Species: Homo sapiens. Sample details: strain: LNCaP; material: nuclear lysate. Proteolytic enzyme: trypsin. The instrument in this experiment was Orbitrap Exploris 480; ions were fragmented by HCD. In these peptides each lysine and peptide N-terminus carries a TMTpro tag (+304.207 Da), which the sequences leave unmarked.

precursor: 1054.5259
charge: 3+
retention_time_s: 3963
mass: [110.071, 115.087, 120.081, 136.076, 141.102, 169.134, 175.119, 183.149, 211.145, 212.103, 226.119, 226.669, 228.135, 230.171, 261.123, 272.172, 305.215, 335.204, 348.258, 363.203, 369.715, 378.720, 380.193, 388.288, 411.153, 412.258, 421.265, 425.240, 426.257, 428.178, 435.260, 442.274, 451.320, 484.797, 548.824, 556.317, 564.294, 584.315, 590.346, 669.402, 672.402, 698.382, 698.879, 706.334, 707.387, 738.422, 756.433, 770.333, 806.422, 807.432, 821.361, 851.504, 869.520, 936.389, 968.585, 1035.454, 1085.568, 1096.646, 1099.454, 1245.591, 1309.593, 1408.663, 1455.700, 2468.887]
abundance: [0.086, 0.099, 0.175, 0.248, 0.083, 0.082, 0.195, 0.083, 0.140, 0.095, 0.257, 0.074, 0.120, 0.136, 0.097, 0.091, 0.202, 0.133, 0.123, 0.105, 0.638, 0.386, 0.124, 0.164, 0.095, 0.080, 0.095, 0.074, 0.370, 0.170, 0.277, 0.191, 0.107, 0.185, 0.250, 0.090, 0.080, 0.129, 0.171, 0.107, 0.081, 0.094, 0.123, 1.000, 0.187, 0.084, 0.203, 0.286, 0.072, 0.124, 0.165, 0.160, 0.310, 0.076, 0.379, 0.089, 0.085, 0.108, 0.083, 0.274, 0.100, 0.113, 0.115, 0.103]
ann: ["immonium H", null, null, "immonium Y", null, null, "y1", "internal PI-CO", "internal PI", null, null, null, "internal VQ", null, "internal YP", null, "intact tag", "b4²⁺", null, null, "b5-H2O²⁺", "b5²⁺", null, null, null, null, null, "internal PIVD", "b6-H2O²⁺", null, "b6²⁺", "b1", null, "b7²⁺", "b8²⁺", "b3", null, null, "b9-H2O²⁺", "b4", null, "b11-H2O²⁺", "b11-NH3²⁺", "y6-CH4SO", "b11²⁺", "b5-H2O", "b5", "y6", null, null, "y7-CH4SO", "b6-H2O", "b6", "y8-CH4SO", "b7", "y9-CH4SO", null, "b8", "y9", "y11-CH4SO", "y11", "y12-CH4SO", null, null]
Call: HGGLSLVQTTDYIYPIVDDPYM(ox)MGR
Est. probability: 50%
Lower-ranked matches: HGGLSLVQTTDYIYPIVDDPYMM(ox)GR [45%]
The site of the modification is ambiguous.
From protein: Selenide, water dikinase 1 (SEPHS1, P49903)
Neutral mass: 3160.556 Da